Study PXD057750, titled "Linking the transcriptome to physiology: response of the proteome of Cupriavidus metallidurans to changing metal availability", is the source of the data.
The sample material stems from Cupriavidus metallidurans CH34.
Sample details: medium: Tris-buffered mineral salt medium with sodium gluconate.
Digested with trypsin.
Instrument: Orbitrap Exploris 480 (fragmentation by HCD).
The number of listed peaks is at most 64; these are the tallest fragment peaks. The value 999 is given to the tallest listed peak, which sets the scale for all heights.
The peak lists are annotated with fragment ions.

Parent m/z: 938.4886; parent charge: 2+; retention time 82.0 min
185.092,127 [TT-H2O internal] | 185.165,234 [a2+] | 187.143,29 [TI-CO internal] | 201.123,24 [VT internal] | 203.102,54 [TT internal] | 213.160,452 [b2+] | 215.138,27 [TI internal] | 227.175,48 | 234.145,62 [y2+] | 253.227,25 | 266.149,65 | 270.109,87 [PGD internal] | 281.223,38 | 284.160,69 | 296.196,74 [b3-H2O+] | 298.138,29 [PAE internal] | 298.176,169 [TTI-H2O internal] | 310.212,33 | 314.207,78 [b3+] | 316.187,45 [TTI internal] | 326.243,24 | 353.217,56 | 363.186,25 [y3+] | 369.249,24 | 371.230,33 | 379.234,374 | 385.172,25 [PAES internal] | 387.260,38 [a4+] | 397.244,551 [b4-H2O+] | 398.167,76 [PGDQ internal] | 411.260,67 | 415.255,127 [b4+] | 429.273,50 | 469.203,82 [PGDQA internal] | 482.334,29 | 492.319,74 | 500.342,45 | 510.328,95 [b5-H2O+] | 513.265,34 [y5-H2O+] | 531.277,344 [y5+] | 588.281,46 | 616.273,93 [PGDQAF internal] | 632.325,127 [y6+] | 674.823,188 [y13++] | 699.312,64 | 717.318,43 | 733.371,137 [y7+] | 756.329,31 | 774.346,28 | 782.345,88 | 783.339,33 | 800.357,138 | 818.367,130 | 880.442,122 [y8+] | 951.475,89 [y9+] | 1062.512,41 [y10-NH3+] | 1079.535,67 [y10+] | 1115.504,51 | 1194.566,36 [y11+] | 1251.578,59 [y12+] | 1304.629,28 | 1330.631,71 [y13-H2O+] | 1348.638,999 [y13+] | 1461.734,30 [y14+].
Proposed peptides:
#1 IVTTIPGDQAFTTPAESK	confident, 99%
PTMs: none | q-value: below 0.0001 | Protein: ABC-type transporter, periplasmic component (Rmet_3518, Q1LHI6) | Residues: 379-396 | Protein's organism: Cupriavidus metallidurans